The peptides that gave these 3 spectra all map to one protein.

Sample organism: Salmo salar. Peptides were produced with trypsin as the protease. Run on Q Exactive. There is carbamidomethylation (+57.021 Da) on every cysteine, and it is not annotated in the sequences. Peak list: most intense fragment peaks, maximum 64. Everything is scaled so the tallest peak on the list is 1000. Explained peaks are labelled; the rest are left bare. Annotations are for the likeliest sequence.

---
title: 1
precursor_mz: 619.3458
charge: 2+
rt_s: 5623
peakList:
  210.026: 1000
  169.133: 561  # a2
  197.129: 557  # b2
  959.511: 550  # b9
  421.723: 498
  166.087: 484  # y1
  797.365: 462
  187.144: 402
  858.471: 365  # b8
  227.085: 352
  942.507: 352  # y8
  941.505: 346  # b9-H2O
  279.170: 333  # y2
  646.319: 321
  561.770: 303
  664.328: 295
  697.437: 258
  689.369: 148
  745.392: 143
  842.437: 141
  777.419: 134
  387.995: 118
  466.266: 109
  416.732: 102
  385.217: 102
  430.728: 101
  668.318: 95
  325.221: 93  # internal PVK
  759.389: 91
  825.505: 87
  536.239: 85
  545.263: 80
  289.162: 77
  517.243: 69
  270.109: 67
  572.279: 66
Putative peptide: VPVKEGTFTLF
ID confidence: almost certain, 99%
Competing matches: none found

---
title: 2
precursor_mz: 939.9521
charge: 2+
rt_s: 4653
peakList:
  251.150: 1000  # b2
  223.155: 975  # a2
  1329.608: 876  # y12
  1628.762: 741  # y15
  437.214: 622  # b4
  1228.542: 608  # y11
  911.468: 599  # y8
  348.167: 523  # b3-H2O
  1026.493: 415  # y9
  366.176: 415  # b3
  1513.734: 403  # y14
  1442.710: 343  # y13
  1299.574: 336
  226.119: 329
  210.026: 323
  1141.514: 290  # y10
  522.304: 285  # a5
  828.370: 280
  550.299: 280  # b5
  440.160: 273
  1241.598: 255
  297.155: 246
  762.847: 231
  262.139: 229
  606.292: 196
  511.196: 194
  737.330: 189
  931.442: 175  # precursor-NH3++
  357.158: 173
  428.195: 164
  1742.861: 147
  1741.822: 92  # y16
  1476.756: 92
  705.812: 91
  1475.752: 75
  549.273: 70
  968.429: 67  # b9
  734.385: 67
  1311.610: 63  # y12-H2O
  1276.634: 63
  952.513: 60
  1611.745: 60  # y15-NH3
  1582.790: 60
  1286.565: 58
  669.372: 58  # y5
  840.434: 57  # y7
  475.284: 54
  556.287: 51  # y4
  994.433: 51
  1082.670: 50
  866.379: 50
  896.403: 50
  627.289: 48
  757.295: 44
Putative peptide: HLDAITSDDAGNIYAFR
ID confidence: almost certain, 99%
Competing matches: none found

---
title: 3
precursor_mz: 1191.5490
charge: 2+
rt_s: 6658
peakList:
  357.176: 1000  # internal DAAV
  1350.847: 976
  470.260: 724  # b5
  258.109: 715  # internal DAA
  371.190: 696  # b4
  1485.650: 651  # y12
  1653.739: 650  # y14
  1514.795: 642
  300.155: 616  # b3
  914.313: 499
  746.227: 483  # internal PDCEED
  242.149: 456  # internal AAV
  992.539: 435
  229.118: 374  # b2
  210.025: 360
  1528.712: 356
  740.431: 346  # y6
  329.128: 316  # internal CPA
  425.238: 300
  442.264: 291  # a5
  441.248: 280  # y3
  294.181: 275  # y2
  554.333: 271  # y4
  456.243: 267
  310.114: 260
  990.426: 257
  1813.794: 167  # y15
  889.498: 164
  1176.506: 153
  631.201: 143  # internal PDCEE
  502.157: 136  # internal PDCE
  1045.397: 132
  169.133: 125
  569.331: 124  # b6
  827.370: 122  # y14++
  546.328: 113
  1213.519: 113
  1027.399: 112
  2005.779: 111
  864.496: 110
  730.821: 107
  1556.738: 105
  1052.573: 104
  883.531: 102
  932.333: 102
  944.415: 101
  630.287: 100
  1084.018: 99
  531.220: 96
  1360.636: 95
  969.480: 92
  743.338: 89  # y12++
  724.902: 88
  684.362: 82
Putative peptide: LDAAVVCPAPDCEEDSVIFFK
ID confidence: almost certain, 99%
Competing matches: none found

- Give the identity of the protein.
  Hemopexin (hpxa, A0A1S3PQV6).

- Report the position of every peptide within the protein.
  LDAAVVCPAPDCEEDSVIFFK (156-176), HLDAITSDDAGNIYAFR (263-279), VPVKEGTFTLF (387-397).

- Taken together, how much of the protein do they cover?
  49 of 448 residues; coverage 11%.